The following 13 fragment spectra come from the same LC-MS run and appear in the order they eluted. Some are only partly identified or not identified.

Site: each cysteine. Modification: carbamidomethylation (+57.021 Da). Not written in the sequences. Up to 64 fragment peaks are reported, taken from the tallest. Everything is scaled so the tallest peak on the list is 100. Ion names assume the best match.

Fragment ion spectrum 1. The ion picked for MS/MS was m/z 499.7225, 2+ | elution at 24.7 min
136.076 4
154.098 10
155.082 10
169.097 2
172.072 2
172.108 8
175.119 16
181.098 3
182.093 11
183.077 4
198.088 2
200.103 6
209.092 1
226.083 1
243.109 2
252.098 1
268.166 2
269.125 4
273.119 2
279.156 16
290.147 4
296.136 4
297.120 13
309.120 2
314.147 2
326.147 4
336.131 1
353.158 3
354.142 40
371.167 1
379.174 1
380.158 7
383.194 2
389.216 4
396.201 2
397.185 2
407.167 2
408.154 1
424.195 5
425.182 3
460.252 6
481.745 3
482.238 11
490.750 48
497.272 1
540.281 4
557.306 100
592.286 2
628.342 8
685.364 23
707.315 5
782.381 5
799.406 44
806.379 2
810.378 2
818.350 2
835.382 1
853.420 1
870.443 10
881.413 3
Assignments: 136.076 -> Imm-Y, 175.119 -> y1, 592.286 -> y5, 707.315 -> y6, 818.350 -> y7-17, 835.382 -> y7
Best candidate: YQDMQASR
Certainty: fairly confident
Close rivals: none
Neutral mass: 997.430 Da
Looks chimeric with: QANGAPAVDR (2+), giving 200.103 -> b2, 290.147 -> y2, 314.147 -> b3, 371.167 -> b4, 389.216 -> y3, 460.252 -> y4, 557.306 -> y5, 628.342 -> y6, 685.364 -> y7, 799.406 -> y8, 870.443 -> y9

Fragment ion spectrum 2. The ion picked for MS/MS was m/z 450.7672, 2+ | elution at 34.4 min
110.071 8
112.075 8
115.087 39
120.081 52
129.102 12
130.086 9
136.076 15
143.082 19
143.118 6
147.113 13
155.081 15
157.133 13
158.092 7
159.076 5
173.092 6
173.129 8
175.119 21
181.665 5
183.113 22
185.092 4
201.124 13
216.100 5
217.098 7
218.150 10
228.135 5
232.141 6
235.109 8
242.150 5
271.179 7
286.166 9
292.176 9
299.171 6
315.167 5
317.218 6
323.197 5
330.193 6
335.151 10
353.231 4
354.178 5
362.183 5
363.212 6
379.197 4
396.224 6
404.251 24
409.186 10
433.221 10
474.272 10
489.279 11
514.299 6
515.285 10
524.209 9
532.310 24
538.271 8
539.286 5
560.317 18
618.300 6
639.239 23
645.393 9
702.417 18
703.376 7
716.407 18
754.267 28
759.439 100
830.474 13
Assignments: 158.092 -> y1-17, 175.119 -> y1, 183.113 -> b2-17, 271.179 -> y2-17, 474.272 -> y4
Best candidate: KALNDAIR
Certainty: fairly confident
Close rivals: none
Neutral mass: 899.520 Da
Looks chimeric with: AAGGLQSVAK (2+), giving 143.082 -> b2, 147.113 -> y1, 218.150 -> y2, 317.218 -> y3, 404.251 -> y4, 532.310 -> y5, 645.393 -> y6, 702.417 -> y7, 759.439 -> y8, 830.474 -> y9

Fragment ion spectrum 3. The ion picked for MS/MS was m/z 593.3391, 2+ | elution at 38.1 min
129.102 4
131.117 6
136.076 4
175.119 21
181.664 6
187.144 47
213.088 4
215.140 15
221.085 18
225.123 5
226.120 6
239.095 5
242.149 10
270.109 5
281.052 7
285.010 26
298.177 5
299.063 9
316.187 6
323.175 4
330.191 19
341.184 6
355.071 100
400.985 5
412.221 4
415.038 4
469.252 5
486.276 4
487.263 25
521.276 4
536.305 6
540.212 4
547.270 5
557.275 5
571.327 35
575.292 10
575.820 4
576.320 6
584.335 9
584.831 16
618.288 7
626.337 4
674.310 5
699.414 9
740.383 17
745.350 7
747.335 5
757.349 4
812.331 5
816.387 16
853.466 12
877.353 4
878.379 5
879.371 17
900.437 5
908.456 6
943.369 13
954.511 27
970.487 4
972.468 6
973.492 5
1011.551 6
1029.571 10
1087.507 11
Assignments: 175.119 -> y1, 187.144 -> a2, 215.140 -> b2, 298.177 -> b3-18, 316.187 -> b3, 469.252 -> y4-18, 486.276 -> y8^2+, 487.263 -> y4, 584.335 -> p-18^2+, 584.831 -> p-17^2+, 626.337 -> y5-17, 699.414 -> b6, 740.383 -> y6-17, 853.466 -> y7-17, 954.511 -> y8-17, 1011.551 -> b9
Best candidate: TLTLNRPQSR
Certainty: fairly confident
Close rivals: none
Neutral mass: 1184.664 Da

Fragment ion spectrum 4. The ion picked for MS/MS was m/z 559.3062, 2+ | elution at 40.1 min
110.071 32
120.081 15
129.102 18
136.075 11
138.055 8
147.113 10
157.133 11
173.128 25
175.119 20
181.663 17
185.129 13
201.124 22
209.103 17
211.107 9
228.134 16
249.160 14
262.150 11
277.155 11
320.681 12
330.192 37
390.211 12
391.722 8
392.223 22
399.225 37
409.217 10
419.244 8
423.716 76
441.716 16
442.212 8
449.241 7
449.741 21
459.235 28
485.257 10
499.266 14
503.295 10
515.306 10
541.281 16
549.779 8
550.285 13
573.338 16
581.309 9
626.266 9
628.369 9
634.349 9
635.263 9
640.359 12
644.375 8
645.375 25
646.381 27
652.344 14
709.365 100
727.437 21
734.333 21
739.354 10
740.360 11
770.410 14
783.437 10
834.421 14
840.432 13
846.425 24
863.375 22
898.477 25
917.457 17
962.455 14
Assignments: 129.102 -> y1-18, 147.113 -> y1, 157.133 -> a2, 185.129 -> b2, 834.421 -> y8
Best candidate: IAVANM(ox)ANAVK
Certainty: fairly confident
Close rivals: none
Neutral mass: 1116.598 Da

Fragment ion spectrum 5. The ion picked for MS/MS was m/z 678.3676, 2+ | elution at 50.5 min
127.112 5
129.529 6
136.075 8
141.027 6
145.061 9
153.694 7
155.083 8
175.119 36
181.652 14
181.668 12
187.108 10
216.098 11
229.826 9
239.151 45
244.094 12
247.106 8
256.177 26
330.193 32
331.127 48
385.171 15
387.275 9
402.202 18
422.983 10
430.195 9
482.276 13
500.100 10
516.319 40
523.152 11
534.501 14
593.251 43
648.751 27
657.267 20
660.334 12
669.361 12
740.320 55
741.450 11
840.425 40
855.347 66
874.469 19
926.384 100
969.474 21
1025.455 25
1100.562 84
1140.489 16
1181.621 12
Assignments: 175.119 -> y1, 239.151 -> b2-17, 256.177 -> b2, 387.275 -> y3, 482.276 -> b4, 516.319 -> y4, 669.361 -> p-18^2+, 840.425 -> b8, 874.469 -> y8, 969.474 -> b9, 1100.562 -> y10, 1181.621 -> b11
Best candidate: VRPETAADEIVR
Certainty: fairly confident
Close rivals: none
Neutral mass: 1354.721 Da
Looks chimeric with: SGADVADFGCGSGR (2+), giving 145.061 -> b2, 216.098 -> b3, 331.127 -> b4, 430.195 -> b5, 593.251 -> y6, 740.320 -> y7, 855.347 -> y8, 926.384 -> y9, 1025.455 -> y10

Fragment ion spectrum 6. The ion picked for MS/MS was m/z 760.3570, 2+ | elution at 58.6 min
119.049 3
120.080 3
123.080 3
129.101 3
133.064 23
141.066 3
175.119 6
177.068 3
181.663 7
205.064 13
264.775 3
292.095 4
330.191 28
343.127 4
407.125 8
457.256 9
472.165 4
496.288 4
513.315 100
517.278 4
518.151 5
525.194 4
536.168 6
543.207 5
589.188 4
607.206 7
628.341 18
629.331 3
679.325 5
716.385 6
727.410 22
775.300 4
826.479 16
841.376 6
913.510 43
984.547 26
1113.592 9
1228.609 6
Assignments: 141.066 -> b2-64, 175.119 -> y1, 177.068 -> a2, 205.064 -> b2, 292.095 -> b3, 343.127 -> b4-64, 407.125 -> b4, 457.256 -> y8^2+, 472.165 -> b5-64, 496.288 -> y4-17, 513.315 -> y4, 518.151 -> b5-18, 536.168 -> b5, 543.207 -> b6-64, 589.188 -> b6-18, 607.206 -> b6, 628.341 -> y5, 727.410 -> y6, 775.300 -> b8-18, 826.479 -> y7, 913.510 -> y8, 984.547 -> y9, 1113.592 -> y10, 1228.609 -> y11
Best candidate: M(ox)GSDEASVVDPQLR
Certainty: confident
Close rivals: none
Neutral mass: 1518.699 Da

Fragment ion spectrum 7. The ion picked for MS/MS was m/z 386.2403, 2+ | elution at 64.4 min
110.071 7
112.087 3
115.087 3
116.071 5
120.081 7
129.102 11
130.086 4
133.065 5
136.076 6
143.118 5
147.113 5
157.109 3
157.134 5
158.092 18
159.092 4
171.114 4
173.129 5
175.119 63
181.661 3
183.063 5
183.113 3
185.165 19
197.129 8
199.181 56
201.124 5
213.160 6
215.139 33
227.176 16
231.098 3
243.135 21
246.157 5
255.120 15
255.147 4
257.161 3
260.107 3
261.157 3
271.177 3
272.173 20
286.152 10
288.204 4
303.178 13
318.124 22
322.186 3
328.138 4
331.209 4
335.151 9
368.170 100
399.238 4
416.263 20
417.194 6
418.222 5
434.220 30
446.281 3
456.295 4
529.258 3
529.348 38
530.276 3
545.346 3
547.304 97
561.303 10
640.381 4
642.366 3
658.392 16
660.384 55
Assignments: 112.087 -> Imm-R-17, 157.109 -> y1-18, 158.092 -> y1-17, 175.119 -> y1, 215.139 -> a2, 243.135 -> b2, 246.157 -> y2, 286.152 -> y3-17, 303.178 -> y3, 399.238 -> y4-17, 416.263 -> y4, 529.348 -> y5, 640.381 -> y6-18, 658.392 -> y6
Best candidate: LELLGAR
Certainty: confident
Close rivals: none
Neutral mass: 770.466 Da

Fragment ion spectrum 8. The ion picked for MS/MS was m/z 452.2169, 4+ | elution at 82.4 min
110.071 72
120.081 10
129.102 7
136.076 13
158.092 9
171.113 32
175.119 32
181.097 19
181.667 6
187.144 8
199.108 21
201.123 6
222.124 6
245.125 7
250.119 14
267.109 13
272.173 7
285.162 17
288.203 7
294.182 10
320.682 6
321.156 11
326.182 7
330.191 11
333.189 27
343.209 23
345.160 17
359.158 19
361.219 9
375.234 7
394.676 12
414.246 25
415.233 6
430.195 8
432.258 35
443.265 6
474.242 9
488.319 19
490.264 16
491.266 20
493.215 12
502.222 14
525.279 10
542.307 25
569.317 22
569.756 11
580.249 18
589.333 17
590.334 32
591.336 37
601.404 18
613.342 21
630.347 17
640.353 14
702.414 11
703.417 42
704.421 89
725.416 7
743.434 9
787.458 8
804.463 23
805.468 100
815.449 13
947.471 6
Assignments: 110.071 -> Imm-H, 136.076 -> Imm-Y, 158.092 -> y1-17, 175.119 -> y1, 267.109 -> b2, 285.162 -> y5^2+, 320.682 -> y6^2+, 333.189 -> y3, 359.158 -> b7^2+, 394.676 -> b8^2+, 414.246 -> y4-18, 415.233 -> y4-17, 430.195 -> b9^2+, 432.258 -> y4, 474.242 -> y9^2+, 493.215 -> b11-18^2+, 502.222 -> b11^2+, 569.317 -> y5, 580.249 -> b6, 640.353 -> y6, 947.471 -> y9
Best candidate: HEQGAGHAASGYAHVTGR
Certainty: confident
Close rivals: none
Neutral mass: 1804.838 Da
Looks chimeric with: SKLTEALAQAPAR (3+), giving 343.209 -> y3, 542.307 -> y5, 613.342 -> y6, 630.347 -> b6, 743.434 -> b7

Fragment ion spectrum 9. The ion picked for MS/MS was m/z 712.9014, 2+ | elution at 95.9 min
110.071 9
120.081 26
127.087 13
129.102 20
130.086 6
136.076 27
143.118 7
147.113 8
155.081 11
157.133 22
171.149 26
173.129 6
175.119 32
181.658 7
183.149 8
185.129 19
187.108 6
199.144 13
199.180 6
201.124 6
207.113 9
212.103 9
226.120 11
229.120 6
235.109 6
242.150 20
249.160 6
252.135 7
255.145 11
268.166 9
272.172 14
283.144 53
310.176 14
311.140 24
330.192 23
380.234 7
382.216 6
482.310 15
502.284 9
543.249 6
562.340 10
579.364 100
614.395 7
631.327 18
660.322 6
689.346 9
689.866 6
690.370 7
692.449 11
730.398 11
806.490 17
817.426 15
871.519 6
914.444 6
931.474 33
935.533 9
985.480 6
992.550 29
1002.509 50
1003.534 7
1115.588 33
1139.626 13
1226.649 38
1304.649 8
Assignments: 120.081 -> Imm-F, 171.149 -> a2, 175.119 -> y1, 199.144 -> b2, 268.166 -> b3-18, 482.310 -> y4, 562.340 -> y5-17, 579.364 -> y5, 692.449 -> y6, 806.490 -> y7, 935.533 -> y8, 992.550 -> y9, 1139.626 -> y10, 1226.649 -> y11
Best candidate: VVSFGENLPPPLR
Certainty: confident
Close rivals: none
Neutral mass: 1423.788 Da

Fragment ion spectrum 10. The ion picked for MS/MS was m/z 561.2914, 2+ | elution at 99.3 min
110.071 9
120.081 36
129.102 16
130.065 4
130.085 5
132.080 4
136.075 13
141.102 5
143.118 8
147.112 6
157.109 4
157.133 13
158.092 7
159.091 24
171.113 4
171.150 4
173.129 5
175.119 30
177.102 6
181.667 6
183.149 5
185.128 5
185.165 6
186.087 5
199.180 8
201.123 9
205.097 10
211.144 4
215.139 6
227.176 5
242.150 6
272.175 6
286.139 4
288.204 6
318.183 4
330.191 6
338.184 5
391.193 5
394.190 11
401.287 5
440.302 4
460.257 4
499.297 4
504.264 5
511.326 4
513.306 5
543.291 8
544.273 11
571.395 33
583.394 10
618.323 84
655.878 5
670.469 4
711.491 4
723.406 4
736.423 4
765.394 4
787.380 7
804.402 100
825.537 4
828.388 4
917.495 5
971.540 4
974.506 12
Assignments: 120.081 -> Imm-F, 143.118 -> internal GI-28, 157.109 -> y1-18, 158.092 -> y1-17, 159.091 -> Imm-W, 171.113 -> internal GI, 173.129 -> internal LS-28, 175.119 -> y1, 177.102 -> a2, 201.123 -> internal LS, 205.097 -> b2, 318.183 -> b3, 391.193 -> y3, 394.190 -> y7-17^2+, 504.264 -> b4, 543.291 -> y5-18, 544.273 -> y5-17, 618.323 -> y6, 787.380 -> y7-17, 804.402 -> y7, 917.495 -> y8, 974.506 -> y9
Best candidate: FGIWGGLSER
Certainty: confident
Close rivals: none
Neutral mass: 1120.568 Da
Looks chimeric with: ALGMLGDEANKPLVVR (3+), giving 185.128 -> b2, 242.150 -> b3, 583.394 -> y5, 711.491 -> y6, 825.537 -> y7

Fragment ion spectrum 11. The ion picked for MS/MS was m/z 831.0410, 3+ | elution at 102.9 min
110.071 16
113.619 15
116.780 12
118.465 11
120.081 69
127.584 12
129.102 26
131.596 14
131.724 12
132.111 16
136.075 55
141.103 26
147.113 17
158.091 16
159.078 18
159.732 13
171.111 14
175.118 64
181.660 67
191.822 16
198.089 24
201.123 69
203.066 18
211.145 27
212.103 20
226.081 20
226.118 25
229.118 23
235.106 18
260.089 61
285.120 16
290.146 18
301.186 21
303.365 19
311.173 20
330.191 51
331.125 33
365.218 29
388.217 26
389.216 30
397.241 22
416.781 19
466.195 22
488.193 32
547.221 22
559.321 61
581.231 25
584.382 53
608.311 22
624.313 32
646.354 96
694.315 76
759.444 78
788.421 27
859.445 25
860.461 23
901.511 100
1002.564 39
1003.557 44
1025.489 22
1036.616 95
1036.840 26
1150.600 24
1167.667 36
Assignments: 120.081 -> Imm-F, 136.075 -> Imm-Y, 158.091 -> y1-17, 175.118 -> y1, 203.066 -> b2, 260.089 -> b3, 290.146 -> y2, 331.125 -> b4, 389.216 -> y3, 547.221 -> b6-18, 559.321 -> y5, 646.354 -> y6, 759.444 -> y7, 901.511 -> y9, 1002.564 -> y10
Best candidate: SDGAYADASNQDM(ox)FTAALSGLVDR
Certainty: fairly confident
Close rivals: none
Neutral mass: 2490.101 Da

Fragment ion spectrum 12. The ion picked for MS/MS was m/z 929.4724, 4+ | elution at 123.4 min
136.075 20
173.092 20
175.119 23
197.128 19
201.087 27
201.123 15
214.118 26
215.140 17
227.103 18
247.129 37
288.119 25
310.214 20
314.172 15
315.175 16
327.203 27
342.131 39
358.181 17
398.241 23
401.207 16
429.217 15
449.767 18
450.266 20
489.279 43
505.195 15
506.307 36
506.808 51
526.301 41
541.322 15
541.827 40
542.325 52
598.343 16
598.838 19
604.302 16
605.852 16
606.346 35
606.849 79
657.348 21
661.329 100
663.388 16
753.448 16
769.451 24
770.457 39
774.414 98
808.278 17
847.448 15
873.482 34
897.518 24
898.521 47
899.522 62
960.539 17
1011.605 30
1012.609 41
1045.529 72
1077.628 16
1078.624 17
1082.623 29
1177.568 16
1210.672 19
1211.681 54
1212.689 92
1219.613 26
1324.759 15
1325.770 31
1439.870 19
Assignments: 136.075 -> Imm-Y, 175.119 -> y1, 214.118 -> b3, 310.214 -> internal PVI, 327.203 -> b4, 342.131 -> internal PED, 358.181 -> y3-18, 398.241 -> b5, 489.279 -> y4, 505.195 -> internal PEDY, 526.301 -> b6, 604.302 -> y5, 661.329 -> y6, 774.414 -> y7, 873.482 -> y8, 1045.529 -> y10, 1077.628 -> b11, 1078.624 -> b11 isotope
Best candidate: AAALAQPVILEPIMAVEVTTPEDYM(ox)GDVIGDLNSR
Certainty: tentative
Close rivals: AAALAQPVILEPIM(ox)AVEVTTPEDYMGDVIGDLNSR (doubtful)
These differ only in where the modification sits.
Neutral mass: 3713.860 Da

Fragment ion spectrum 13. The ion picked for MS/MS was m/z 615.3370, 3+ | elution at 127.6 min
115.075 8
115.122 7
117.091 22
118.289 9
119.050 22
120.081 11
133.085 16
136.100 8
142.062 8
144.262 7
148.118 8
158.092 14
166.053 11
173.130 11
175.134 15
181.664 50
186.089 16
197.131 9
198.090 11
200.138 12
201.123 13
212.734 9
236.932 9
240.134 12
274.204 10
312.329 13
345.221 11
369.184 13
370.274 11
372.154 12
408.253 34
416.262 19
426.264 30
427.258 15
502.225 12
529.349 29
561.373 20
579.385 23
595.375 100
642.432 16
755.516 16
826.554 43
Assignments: 158.092 -> a2, 186.089 -> b2, 345.221 -> y3, 372.154 -> b4, 416.262 -> y4, 529.349 -> y5, 642.432 -> y6, 755.516 -> y7, 826.554 -> y8
Best candidate: NADAVAEM(ox)TVALLLAVAR
Certainty: fairly confident
Close rivals: none
Neutral mass: 1842.989 Da

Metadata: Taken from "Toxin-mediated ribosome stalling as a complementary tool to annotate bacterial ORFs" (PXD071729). In terms of species, the sample is from Mycobacterium tuberculosis H37Rv. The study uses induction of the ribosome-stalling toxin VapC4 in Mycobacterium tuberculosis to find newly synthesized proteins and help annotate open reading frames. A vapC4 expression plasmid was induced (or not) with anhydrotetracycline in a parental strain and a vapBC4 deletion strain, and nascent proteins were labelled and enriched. The proteins underwent trypsin digestion. The measurements were made on Orbitrap Eclipse.